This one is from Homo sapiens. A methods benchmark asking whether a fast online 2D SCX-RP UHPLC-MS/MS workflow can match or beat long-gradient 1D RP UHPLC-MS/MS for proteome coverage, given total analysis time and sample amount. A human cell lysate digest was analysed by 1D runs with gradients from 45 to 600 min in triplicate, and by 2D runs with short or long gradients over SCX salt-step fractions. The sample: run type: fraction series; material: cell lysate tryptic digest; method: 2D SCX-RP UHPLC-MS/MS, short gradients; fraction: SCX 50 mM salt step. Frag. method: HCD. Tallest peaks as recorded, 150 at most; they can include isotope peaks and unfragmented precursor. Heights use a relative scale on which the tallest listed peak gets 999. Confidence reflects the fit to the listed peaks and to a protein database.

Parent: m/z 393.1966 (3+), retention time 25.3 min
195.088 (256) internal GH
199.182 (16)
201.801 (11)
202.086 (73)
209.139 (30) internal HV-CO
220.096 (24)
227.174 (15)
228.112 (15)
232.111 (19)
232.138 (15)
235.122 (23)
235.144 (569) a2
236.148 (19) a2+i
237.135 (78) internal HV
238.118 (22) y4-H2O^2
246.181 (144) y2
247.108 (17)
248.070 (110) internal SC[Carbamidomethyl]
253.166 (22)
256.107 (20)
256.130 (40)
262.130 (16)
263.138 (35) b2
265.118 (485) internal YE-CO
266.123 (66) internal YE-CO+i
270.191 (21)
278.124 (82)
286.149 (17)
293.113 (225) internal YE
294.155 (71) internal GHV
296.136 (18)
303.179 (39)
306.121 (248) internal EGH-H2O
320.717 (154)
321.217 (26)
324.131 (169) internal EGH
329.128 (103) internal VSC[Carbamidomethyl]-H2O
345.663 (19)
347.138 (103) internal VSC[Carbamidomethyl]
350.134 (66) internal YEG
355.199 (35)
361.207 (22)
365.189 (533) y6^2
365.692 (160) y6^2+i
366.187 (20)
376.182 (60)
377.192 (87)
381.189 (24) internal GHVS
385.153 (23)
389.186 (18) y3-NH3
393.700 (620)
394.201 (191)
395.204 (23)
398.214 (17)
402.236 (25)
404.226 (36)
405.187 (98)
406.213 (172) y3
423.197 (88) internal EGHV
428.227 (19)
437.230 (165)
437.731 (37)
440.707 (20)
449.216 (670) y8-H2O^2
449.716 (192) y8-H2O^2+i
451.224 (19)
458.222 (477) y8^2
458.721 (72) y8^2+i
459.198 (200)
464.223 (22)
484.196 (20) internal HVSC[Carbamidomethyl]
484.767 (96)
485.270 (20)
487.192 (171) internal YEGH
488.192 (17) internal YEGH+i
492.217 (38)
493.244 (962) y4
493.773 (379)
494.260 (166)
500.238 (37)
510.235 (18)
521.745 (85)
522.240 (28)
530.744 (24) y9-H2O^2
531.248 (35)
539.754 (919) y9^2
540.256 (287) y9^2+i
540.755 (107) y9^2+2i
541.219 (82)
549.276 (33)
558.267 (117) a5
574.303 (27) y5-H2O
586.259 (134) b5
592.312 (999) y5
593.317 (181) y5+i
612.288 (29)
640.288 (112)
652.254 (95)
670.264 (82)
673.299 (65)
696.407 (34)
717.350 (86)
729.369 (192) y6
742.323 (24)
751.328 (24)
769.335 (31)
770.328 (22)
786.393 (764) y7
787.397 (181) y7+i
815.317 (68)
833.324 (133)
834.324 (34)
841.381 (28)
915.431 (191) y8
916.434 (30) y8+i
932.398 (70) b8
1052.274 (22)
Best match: VYEGHVSC[Carbamidomethyl]VK [almost certain]
Modifications: carbamidomethylation on C8
Molecular formula: C51H80N14O16S
Calculated monoisotopic mass: 1176.5597 Da
Intensity explained: 71%
Bond coverage: 8 of 9
Protein: Myotrophin (MTPN, P58546)
Organism: Homo sapiens
Measured neutral mass: 1176.568 Da
Order not shown by the fragments: V9-K10